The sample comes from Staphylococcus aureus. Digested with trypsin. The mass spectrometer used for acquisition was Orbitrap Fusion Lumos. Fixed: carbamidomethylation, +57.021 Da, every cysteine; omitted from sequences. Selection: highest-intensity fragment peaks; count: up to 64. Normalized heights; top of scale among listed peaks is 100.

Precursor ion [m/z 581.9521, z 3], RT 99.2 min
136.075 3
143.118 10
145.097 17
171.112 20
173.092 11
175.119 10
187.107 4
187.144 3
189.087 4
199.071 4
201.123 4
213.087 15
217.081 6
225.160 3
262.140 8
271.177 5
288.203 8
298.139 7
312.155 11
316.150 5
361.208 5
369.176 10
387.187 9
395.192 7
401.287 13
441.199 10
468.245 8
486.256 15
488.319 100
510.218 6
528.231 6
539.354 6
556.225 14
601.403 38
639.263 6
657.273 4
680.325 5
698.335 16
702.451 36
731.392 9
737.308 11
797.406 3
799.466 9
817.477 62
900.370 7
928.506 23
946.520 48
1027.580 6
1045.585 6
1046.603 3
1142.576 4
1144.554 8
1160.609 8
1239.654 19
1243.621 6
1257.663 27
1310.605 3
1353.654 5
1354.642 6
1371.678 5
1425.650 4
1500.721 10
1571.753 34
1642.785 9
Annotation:
1571.75  y13
145.10  a2
173.09  b2
737.31  b7
1500.72  y12
731.39  y6
1642.79  y14
262.14  y2
1144.55  y9
900.37  b8
1243.62  y10
1354.64  y11-17
1353.65  y11-18
1371.68  y11
361.21  y3
136.08  imm Y
Best hit: TAAEQVDYLEQLVDK plus a sodium ion in place of a proton (+21.982 Da), site not determined
Confidence: good
Observed mass: 1742.834 Da